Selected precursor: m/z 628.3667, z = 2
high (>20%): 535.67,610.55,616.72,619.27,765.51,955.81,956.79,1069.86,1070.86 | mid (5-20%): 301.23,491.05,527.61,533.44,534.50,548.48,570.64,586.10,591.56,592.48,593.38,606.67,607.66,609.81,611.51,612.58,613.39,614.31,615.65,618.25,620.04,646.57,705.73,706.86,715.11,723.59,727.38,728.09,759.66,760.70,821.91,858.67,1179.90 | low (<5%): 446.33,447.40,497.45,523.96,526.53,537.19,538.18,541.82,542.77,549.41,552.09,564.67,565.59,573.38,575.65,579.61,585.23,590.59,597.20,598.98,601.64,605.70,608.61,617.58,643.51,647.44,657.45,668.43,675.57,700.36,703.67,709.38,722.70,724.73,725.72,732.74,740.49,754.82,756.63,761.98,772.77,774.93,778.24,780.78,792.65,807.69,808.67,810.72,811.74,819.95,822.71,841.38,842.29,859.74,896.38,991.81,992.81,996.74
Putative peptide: SVNPVLLSADIK - 99%
Mods: none; Molecular formula: C56H98N14O18; Calculated monoisotopic mass: 1254.7184 Da; Precursor mass error: +0.4 ppm; Intensity explained: 47%; Cleavages seen: 8 of 11
Fragment ions: b3 (301.23); b5 (497.45); y5 (533.44); y5 isotope (534.50); y10++ (535.67); b6 (610.55); b6 isotope (611.51); y6 (646.57); y6 isotope (647.44); b7 (723.59); b7 isotope (724.73); y7 (759.66); b8-H2O (792.65); b8 (810.72); y8 (858.67); y8 isotope (859.74); y9 (955.81); y9 isotope (956.79); b10 (996.74); y10 (1069.86); y10 isotope (1070.86)

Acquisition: Taxon: Selaginella moellendorffii. Sample details: run type: fraction series; material: green tissue; extract: native protein extract, size exclusion chromatography; fraction: SEC fraction 20. Enzyme: trypsin. MS instrument: Orbitrap Fusion Lumos. Fragments were measured at unit resolution, so match them within 0.5 m/z.